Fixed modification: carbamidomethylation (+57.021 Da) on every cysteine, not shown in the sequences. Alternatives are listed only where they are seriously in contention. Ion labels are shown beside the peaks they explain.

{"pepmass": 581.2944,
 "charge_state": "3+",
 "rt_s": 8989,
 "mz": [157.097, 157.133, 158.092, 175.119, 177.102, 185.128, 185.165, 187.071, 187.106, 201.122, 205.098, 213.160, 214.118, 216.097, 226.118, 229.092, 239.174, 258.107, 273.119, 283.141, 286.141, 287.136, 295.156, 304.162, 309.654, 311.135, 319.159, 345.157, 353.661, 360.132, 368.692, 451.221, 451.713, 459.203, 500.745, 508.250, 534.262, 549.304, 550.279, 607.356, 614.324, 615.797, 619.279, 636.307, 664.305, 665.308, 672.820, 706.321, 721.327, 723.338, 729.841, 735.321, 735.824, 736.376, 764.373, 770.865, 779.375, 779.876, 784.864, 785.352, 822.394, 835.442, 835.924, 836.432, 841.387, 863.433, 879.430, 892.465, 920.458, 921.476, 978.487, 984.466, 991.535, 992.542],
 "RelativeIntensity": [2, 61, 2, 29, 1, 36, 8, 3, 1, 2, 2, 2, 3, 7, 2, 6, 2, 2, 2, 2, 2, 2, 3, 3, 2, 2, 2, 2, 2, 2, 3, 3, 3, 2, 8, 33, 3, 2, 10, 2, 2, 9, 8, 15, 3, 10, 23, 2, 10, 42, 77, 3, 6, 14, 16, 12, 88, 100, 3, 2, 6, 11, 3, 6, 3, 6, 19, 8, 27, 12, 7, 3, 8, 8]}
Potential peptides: no confident match

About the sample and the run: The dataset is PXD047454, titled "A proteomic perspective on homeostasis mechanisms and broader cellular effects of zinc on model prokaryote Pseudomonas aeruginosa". Origin (species): Pseudomonas aeruginosa PAO1. Sample conditions: material: cells; medium: M9 minimal medium; time: 16 h (mid-log phase). Proteins were cut into peptides with trypsin. Tandem mass spectra were obtained on Q Exactive.